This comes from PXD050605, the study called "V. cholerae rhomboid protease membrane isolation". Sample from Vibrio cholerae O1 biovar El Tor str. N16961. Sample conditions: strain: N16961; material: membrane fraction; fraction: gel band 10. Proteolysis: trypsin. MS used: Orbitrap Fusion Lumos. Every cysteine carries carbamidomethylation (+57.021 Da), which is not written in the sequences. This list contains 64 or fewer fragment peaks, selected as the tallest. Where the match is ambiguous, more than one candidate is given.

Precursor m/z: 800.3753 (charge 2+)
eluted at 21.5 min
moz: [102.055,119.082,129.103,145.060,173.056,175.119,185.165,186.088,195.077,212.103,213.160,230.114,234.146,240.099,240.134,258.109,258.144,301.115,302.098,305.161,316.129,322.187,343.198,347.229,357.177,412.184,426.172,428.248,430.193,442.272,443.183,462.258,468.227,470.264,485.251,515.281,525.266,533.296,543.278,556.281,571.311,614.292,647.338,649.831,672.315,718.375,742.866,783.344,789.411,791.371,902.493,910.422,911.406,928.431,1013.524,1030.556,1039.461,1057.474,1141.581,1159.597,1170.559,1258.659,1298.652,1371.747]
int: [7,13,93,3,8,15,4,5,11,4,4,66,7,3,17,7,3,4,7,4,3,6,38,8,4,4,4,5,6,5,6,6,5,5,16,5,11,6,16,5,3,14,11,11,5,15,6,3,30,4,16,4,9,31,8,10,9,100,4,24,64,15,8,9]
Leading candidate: DGEKIEQWEYFR (secure, 99%)
Chemical formula: C73H102N18O23
Calculated monoisotopic mass: 1598.7365 Da
Precursor mass error: -0.3 ppm
Bonds covered: 10 of 11
Protein's organism: Vibrio cholerae
What each peak is:
mz,ion
175.12,y1
322.19,y2
485.25,y3
614.29,y4
928.43,y6
1057.47,y7
1170.56,y8
1298.65,y9
649.83,y9 2+
742.87,y11 2+
173.06,b2
302.10,b3
430.19,b4
543.28,b5
672.32,b6
305.16,y2-NH3
468.23,y3-NH3
910.42,y6-H2O
911.41,y6-NH3
1039.46,y7-H2O
412.18,b4-H2O
525.27,b5-H2O
145.06,a2
515.28,a5
791.37,precursor-H2O 2+
240.10,int(EQ-H2O)
240.13,int(EK-H2O)
258.11,int(EQ)
258.14,int(EK)
316.13,int(WE)
428.25,int(GEKI)
102.06,imm E
Likely co-fragmented peptide: TQLVEQIAANADISK [z=2] - b2 230.11, y2 234.15, b3 343.20, y3 347.23, y4 462.26, y5 533.30, b5 571.31, y6 647.34, y7 718.38, y8 789.41, y9 902.49, y10 1030.56, y11 1159.60, y12 1258.66, y13 1371.75